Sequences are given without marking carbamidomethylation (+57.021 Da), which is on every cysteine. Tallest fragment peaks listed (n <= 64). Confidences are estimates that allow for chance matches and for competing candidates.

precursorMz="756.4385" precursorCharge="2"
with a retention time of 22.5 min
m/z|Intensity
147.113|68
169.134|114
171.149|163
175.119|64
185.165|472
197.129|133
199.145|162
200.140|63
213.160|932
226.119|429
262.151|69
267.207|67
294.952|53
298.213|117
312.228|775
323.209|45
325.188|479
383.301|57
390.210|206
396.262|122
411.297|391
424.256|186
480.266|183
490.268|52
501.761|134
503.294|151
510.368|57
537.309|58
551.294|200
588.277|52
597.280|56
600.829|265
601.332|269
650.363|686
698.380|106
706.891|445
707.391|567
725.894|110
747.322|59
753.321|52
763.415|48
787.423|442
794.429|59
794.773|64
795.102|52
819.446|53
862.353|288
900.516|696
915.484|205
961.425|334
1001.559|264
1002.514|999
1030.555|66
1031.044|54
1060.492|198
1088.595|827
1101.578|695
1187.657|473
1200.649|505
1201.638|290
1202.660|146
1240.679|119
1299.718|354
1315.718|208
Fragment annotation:
- y1, 175.119
- y2, 262.151
- y3, 390.210
- y4, 503.294
- y5, 650.363
- y6, 787.423
- y7, 915.484
- y8, 1002.514
- y8^2+, 501.761
- y9, 1101.578
- y9^2+, 551.294
- y10, 1200.649
- y10^2+, 600.829
- y11, 1299.718
- b2, 213.160
- b3, 312.228
- b4, 411.297
- b5, 510.368
- a2, 185.165
- a4, 383.301
- VV-28 internal, 171.149
- VV internal, 199.145
- VVV internal, 298.213
- y10^2+ iso1, 601.332
Match: VIVVVSQHFIQSR (99%)
Chemical formula: C69H114N20O18
Theoretical neutral mass: 1510.8620 Da
Error: +0.3 ppm
Matched intensity: 52%
Neutral mass: 1510.862 Da
Order not shown by the fragments: V1-I2

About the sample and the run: Organism of origin: Homo sapiens. The digestion used trypsin. The peptide ions were fragmented by HCD.